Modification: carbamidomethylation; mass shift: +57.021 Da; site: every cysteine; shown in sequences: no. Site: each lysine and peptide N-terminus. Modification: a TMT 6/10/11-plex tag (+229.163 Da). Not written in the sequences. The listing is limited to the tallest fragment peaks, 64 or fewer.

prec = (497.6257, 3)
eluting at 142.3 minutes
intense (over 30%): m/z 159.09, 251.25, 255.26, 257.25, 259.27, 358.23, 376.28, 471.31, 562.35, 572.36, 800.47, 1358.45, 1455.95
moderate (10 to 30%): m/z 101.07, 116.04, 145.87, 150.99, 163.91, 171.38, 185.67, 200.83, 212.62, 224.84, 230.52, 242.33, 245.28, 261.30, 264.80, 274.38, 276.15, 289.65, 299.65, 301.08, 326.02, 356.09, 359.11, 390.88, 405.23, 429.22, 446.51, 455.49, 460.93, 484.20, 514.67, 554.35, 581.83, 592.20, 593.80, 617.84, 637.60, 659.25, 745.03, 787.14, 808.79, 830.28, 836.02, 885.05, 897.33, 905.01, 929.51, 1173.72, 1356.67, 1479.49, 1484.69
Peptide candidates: {"QLTLDEWK": 0.99}
Mods: only the fixed ones; Elemental formula: C63[13C]8H113N13[15N]2O19; Theoretical neutral mass: 1489.8546 Da; Intensity explained: 31%; Cleavages seen: 6 of 7
Peak assignments:
101.07  imm. Q
159.09  imm. W
358.23  b_1
376.28  y_1
471.31  b_2
554.35  b_3-H2O
562.35  y_2
572.36  b_3
800.47  b_5
929.51  b_6

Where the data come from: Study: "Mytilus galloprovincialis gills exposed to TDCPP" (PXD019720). The sample was sourced from Mytilus galloprovincialis. Recorded for this sample: run type: fraction series; material: gills; mixed conditions: control, solvent control (acetone) and TDCPP 10 µg/L at 7 and 28 days; extract: high pH reversed-phase peptide fraction; fraction: fraction 5. The peptides result from digestion with trypsin. The spectra were recorded on LTQ Orbitrap Elite.